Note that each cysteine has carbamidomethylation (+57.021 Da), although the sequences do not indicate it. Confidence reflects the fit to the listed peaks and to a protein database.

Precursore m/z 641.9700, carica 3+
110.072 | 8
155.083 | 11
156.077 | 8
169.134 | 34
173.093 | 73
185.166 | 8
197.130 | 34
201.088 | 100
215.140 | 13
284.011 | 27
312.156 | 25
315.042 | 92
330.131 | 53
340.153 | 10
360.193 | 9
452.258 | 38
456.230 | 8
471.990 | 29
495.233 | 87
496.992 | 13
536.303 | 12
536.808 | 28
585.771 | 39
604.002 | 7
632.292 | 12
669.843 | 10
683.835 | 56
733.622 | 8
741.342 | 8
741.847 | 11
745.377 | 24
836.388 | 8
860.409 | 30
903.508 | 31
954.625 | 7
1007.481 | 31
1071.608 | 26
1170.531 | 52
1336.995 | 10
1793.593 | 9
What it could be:
* AEEIDPVYFDLHPGQGH - 0.99
Modified residues: none; Formula: C87H122N22O28; Theoretical neutral mass: 1922.8799 Da; Mass error: +4.3 ppm; Observed mass: 1922.888 Da; Residues whose order the peaks leave open: A1-E2, P6-V7, P13-G16
Ion assignments: y1 at 156.077, y5 at 495.233, y6 at 632.292, y7 at 745.377, y8 at 860.409, y9 at 1007.481, y10 at 1170.531, y10^2 at 585.771, y12^2 at 683.835, y13^2 at 741.342, b2 at 201.088, b3 at 330.131, a2 at 173.093, internal PG at 155.083, internal PV-CO at 169.134, internal PV at 197.130, internal DPV at 312.156, internal PVY at 360.193, H immonium at 110.072, y13^2 iso1 at 741.847

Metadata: organism=Homo sapiens. Dissociation method: HCD.